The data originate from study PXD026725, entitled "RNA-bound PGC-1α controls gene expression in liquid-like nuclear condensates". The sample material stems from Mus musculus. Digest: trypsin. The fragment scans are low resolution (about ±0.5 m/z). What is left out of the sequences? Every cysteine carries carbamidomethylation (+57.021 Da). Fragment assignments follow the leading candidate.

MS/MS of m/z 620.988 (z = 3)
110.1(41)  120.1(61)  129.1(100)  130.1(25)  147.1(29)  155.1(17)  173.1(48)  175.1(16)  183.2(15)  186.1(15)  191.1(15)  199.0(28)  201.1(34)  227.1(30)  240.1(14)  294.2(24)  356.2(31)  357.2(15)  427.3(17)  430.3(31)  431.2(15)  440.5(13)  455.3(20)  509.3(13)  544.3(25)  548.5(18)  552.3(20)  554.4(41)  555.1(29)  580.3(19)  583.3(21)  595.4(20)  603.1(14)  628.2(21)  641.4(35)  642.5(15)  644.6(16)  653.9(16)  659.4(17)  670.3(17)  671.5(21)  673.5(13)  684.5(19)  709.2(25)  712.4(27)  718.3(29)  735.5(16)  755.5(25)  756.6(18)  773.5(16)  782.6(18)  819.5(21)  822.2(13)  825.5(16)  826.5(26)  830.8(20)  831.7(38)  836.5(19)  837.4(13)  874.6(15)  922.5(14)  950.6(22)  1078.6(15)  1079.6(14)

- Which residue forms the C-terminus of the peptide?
  Lysine, symbol K.

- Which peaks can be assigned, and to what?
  {"imm H": 110.1, "imm F": 120.1, "y1-18": 129.1, "y1": 147.1, "a2": 173.1, "b2": 201.1, "y2": 294.2, "b4": 427.3, "y4": 544.3, "y13^3": 554.4, "b11^2": 659.4, "y5": 673.5, "y12^2": 782.6, "y13^2": 830.8, "y6": 836.5, "y6 isotope": 837.4, "y14^2": 874.6, "y7": 950.6, "y8": 1078.6}

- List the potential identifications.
  LSPEEVQKNYEHLFK - secure

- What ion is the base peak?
  The ion y1-18 accounts for m/z 129.1: the last residue (K), charge 1+ after loss of water.

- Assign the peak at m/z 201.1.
  The signal at m/z 201.1 is annotated b2: the first 2 residues (LS), charge 1+.

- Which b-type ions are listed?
  b2, b4 and b11.

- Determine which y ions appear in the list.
  y1, y2, y4, y5, y6, y7, y8, y12, y13 and y14.